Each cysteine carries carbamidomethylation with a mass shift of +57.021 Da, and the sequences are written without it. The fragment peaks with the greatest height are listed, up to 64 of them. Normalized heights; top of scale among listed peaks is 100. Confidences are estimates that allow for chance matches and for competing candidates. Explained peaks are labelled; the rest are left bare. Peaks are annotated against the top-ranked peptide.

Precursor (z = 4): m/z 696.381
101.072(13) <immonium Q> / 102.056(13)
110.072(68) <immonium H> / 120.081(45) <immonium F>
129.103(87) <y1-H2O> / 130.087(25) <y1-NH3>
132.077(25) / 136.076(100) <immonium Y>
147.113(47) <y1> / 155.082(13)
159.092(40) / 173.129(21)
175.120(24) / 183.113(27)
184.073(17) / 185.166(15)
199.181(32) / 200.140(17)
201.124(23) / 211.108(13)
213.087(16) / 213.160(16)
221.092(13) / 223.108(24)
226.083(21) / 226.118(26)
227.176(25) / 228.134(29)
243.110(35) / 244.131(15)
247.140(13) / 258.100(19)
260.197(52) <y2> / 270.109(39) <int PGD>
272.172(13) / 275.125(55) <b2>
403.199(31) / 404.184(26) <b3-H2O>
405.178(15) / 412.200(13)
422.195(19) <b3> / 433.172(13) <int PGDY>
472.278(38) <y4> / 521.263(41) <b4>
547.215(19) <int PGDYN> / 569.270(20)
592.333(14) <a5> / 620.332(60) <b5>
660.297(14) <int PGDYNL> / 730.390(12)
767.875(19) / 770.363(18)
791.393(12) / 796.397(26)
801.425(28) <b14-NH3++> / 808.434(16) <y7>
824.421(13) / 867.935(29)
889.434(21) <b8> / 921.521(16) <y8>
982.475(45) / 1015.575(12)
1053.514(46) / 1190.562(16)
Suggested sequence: HHFVVPGDYNLILLDKLQAHPDLK (good)
PTMs: none; Calculated monoisotopic mass: 2781.4966 Da; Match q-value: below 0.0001; Source protein: Pyruvate decarboxylase (cfp, P33287); Organism: Neurospora crassa; Measured neutral mass: 2781.495 Da

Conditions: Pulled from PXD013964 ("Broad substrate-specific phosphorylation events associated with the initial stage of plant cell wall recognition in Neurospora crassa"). The sample originates from Neurospora crassa. Experimental condition: strain: FGSC 2489; genotype: wild type; medium: Vogel's salts, pre-grown on 2% sucrose; treatment: D-galacturonic acid + L-rhamnose; dose: 1 mM each; time: 2 minute. The sample was digested using trypsin. Tandem mass spectra were obtained on Q Exactive.